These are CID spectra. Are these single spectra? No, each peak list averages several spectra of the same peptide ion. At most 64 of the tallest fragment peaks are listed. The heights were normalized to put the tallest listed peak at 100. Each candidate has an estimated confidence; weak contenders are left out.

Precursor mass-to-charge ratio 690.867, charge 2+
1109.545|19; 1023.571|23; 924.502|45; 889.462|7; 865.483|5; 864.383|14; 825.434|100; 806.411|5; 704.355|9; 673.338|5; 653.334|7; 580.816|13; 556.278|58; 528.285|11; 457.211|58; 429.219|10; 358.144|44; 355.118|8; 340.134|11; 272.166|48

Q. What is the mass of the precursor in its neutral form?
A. By the relation M = (m/z − 1.00728) × 2, M is 1379.719 Da.

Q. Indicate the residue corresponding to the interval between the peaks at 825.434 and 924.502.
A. Subtraction gives 99.068, which matches the residue mass of valine (V) (99.068).

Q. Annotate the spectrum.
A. 825.434 -> y7 | 556.278 -> b5 | 457.211 -> b4 | 272.166 -> y2 | 924.502 -> y8 | 358.144 -> b3 | 1023.571 -> y9 | 1109.545 -> b10 | 580.816 -> y10++ | 528.285 -> a5 | 340.134 -> b3-H2O | 429.219 -> a4 | 653.334 -> b6 | 865.483 -> b8

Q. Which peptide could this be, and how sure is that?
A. GYHVVPLVEDPR
Match probability: 0.99
Alternative assignments: none

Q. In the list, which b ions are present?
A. b3, b4, b5, b6, b8 and b10.

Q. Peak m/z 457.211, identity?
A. The ion b4 accounts for m/z 457.211: the first 4 residues (GYHV), charge 1+.

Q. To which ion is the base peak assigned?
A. Ion y7 is the peak at m/z 825.434: the last 7 residues (PLVEDPR), charge 1+.